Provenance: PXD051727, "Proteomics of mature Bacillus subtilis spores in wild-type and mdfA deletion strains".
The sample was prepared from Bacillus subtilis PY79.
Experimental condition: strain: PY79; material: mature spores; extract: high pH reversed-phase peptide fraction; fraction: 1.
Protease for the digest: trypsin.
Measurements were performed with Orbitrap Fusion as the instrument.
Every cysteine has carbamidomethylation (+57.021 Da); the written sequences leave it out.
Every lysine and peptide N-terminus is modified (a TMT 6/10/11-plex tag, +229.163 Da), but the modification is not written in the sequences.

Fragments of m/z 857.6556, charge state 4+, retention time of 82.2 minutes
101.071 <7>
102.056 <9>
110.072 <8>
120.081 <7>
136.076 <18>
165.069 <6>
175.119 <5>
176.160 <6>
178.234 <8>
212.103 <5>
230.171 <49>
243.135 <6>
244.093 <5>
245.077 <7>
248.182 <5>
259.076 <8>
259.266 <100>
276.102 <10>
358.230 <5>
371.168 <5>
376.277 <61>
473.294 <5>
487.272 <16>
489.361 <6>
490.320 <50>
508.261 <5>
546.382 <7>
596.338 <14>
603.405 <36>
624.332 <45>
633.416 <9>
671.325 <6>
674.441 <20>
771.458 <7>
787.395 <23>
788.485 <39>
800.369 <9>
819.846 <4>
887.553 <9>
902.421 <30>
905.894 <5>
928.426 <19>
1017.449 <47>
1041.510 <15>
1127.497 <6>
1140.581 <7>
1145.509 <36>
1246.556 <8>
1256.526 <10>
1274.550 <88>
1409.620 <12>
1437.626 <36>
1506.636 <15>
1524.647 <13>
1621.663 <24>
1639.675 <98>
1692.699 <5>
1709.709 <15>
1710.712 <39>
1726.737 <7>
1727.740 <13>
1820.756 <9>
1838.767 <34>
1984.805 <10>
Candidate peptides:
#1 QEHYNDQEYSDAQM[+15.9949]QLEDAVNALNK (98%)
Formula: C139[13C]8H225N37[15N]2O53S | Calculated mass: 3426.6040 Da | Precursor error: -3.1 ppm | Intensity explained: 39% | Bond coverage: 11 of 24 | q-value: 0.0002 | Order taken from the database: N5-D11, A12-A19
Identified fragments: 376.28 is y1; 490.32 is y2; 230.17 is intact tag; 624.33 is b3; 788.49 is y5; 603.41 is y3; 1621.66 is b11-NH3; 787.40 is b4; 674.44 is y4; 136.08 is Y immonium; 487.27 is b2; 1506.64 is b10-NH3; 596.34 is a3; 1820.76 is b13-NH3; 887.55 is y6; 102.06 is E immonium; 110.07 is H immonium; 101.07 is Q immonium; 771.46 is y5-NH3; 1127.50 is b7-NH3; 473.29 is y2-NH3; 1692.70 is b12-NH3; 358.23 is b1; 819.85 is b11²⁺